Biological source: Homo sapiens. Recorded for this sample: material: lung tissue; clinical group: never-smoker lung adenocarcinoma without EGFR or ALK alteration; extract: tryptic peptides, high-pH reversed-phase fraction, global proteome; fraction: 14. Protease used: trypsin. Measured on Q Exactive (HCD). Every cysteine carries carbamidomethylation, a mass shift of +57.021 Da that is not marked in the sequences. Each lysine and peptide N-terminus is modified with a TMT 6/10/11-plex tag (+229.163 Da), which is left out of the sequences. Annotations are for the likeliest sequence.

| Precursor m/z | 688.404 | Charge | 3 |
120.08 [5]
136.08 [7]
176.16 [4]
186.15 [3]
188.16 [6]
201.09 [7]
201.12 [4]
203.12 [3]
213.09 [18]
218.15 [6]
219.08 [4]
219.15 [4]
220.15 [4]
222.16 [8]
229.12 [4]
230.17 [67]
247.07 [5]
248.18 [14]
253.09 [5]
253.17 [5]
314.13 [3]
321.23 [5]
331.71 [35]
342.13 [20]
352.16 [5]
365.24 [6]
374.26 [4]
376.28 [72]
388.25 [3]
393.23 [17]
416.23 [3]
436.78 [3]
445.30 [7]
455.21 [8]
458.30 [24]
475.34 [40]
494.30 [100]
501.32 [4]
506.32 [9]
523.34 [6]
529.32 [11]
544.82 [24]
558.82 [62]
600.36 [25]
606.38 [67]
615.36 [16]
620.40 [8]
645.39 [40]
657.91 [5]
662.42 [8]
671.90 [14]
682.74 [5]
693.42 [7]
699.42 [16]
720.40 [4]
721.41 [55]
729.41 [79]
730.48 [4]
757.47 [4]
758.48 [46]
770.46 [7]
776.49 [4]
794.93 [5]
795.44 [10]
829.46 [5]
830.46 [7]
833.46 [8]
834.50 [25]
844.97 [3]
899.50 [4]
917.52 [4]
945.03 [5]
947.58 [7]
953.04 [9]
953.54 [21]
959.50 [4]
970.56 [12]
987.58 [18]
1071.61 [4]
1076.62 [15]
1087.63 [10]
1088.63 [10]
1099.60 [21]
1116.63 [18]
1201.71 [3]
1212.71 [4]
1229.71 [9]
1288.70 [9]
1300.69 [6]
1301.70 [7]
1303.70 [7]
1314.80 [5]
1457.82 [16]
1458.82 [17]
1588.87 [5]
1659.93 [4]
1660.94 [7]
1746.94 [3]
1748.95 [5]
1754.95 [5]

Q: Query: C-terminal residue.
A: It is lysine (K).

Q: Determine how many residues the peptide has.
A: The peptide has 13 residues.

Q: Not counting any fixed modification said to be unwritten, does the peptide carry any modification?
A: No modifications to list.

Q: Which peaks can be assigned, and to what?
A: 376.28 (y1) | 475.34 (y2) | 606.38 (y3) | 721.41 (y4) | 834.50 (y5) | 947.58 (y6) | 1076.62 (y7) | 1288.70 (y9) | 393.23 (b1) | 506.32 (b2) | 662.42 (b3) | 331.71 (b3²⁺) | 388.25 (b4²⁺) | 436.78 (b5²⁺) | 987.58 (b6) | 494.30 (b6²⁺) | 1116.63 (b7) | 558.82 (b7²⁺) | 1229.71 (b8) | 615.36 (b8²⁺) | 671.90 (b9²⁺) | 1457.82 (b10) | 729.41 (b10²⁺) | 1588.87 (b11) | 794.93 (b11²⁺) | 645.39 (b3-NH3) | 758.48 (b4-NH3) | 970.56 (b6-NH3) | 1099.60 (b7-NH3) | 720.40 (b10-H2O²⁺) | 365.24 (a1) | 1088.63 (a7) | 1201.71 (a8) | 201.12 (internal-ID-CO) | 213.09 (internal-PD) | 219.08 (internal-DM-CO) | 229.12 (internal-ID) | 247.07 (internal-DM) | 342.13 (internal-PDE) | 455.21 (internal-IPDE) | 136.08 (immonium Y) | 230.17 (whole tag) | 1458.82 (b10 M+1)

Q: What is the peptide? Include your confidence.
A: YLRIPDEIIDMVK [confident]

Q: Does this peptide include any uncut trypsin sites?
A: Yes; the enzyme missed 1, after R3.

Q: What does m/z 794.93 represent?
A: The peak at m/z 794.93 belongs to b11²⁺, i.e. the first 11 residues (YLRIPDEIIDM), charge 2+.

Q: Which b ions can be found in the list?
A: b1, b2, b3, b4, b5, b6, b7, b8, b9, b10 and b11.

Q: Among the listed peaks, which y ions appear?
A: y1, y2, y3, y4, y5, y6, y7 and y9.